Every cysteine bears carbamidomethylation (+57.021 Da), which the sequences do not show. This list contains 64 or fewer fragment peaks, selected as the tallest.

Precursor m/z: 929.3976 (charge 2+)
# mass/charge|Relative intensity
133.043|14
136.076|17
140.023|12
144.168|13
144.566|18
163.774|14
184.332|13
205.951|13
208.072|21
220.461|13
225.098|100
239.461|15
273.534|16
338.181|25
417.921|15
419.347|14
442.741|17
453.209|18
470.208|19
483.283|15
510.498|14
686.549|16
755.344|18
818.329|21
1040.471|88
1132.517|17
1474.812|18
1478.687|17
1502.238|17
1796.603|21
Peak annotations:
ion	m/z
y3	470.208
y6	755.344
y9	1040.471
b2	225.098
b3	338.181
b4	453.209
b7	818.329
imm(C(cam))	133.043
imm(Y)	136.076
Ranked matches:
- SHIDSYDPSTGEVYCK (90%)
Elemental formula: C79H116N20O30S
Precursor mass error: -4.3 ppm
Bonds covered: 6 of 15
From protein: 2-aminomuconic semialdehyde dehydrogenase (aldh8a1, A0A8C4E694)
Species: Dicentrarchus labrax
Precursor neutral mass: 1856.781 Da

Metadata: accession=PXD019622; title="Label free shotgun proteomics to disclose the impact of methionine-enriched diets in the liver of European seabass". In terms of species, the sample is from Dicentrarchus labrax. The sample: material: liver; time: 85 days of feeding. The digesting enzyme was trypsin. Acquisition instrument: Q Exactive.